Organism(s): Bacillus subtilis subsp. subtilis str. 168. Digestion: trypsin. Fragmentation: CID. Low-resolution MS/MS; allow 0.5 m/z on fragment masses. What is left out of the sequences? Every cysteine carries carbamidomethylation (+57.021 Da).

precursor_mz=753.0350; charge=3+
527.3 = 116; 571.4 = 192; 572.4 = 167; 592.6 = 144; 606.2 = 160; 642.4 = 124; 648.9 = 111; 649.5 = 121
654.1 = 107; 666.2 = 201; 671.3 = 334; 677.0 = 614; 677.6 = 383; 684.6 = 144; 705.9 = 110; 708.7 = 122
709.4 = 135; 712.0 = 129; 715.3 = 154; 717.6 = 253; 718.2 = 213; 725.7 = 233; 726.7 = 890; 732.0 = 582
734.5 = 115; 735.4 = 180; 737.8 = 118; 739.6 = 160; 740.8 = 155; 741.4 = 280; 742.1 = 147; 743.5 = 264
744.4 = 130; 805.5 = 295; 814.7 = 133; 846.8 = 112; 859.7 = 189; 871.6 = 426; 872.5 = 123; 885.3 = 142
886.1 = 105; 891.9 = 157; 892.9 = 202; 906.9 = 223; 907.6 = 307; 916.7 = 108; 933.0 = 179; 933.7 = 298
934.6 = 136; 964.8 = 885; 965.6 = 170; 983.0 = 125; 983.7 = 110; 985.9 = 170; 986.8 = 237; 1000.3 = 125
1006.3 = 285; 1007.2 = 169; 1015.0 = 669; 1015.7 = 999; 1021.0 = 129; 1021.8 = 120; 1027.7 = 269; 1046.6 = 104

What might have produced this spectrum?
  DLTDANM[+15.9949]LAHLLQYDSVHGK [99%]

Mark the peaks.
y5 527.3, y6 642.4, y11 2+ 648.9, y18 3+ 677.0, y12 2+ 684.6, b13 2+ 726.7, y7 805.5, y14 2+ 814.7, y15 2+ 871.6, y16 2+ 906.9, y17 2+ 964.8, y18 2+ 1015.0, b18 2+ 1027.7, y9 1046.6

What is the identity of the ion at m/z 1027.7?
Ion: b18 2+. m/z: 1027.7. Corresponds to the first 18 residues (DLTDANMLAHLLQYDSVH), charge 2+.

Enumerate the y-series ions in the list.
y5, y6, y7, y9, y11, y12, y14, y15, y16, y17 and y18.